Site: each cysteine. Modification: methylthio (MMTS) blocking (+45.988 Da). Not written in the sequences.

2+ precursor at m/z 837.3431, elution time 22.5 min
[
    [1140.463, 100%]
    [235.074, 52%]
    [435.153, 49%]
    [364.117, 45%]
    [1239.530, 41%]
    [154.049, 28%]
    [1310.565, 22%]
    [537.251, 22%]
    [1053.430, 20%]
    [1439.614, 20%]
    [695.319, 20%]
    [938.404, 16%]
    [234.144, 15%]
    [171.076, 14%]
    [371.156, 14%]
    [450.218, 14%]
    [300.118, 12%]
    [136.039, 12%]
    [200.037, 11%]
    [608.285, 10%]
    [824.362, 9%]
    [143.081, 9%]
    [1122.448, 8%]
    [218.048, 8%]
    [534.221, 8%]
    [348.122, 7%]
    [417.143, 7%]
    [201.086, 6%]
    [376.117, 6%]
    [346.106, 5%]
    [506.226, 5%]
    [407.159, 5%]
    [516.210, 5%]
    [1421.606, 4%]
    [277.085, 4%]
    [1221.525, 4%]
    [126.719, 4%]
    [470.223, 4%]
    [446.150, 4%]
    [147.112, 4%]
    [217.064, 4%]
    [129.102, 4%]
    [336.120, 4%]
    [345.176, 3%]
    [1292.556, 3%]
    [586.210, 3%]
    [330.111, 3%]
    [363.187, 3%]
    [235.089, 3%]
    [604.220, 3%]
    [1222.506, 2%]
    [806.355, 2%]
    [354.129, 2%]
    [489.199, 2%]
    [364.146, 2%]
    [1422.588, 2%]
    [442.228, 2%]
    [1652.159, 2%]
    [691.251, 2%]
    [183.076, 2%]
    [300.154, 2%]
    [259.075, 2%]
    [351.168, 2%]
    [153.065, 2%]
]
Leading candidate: SM[+15.9949]EAVSDNESASSESK
Confidence: 0.99
PTMs: oxidation on M2 | Elemental formula: C63H104N18O33S | Intensity explained: 86% | Bond coverage: 14 of 15 | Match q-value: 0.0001 | From protein: C2H2-type domain-containing protein (AXG93_2294s1380, A0A176WEI8) | Taxon: Marchantia polymorpha | Measured neutral mass: 1672.672 Da | Residues whose order the peaks leave open: S1-M2
Peak assignments: [(1140.463, "y11"), (235.074, "b2"), (435.153, "b4"), (364.117, "b3"), (1239.530, "y12"), (1310.565, "y13"), (537.251, "y5"), (1053.430, "y10"), (1439.614, "y14"), (695.319, "y7"), (938.404, "y9"), (234.144, "y2"), (171.076, "b2-CH4SO"), (371.156, "b4-CH4SO"), (450.218, "y4"), (300.118, "b3-CH4SO"), (608.285, "y6"), (824.362, "y8"), (1122.448, "y11-H2O"), (534.221, "b5"), (348.122, "int M[+15.9949]EA"), (417.143, "b4-H2O"), (201.086, "int EA"), (346.106, "b3-H2O"), (506.226, "a5"), (407.159, "a4"), (516.210, "b5-H2O"), (1421.606, "y14-H2O"), (277.085, "int M[+15.9949]E"), (1221.525, "y12-H2O"), (470.223, "b5-CH4SO"), (446.150, "int SDNE"), (147.112, "y1"), (217.064, "b2-H2O"), (129.102, "y1-H2O"), (336.120, "a3"), (345.176, "y3-H2O"), (1292.556, "y13-H2O"), (330.111, "int M[+15.9949]EA-H2O"), (363.187, "y3"), (1222.506, "y12-NH3"), (806.355, "y8-H2O"), (1422.588, "y14-NH3"), (183.076, "int EA-H2O"), (300.154, "int EAV"), (259.075, "int M[+15.9949]E-H2O")]

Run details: Organism of origin: Marchantia polymorpha. Digestion enzyme: trypsin. Spectra were acquired by HCD fragmentation; the instrument was Orbitrap Exploris 480.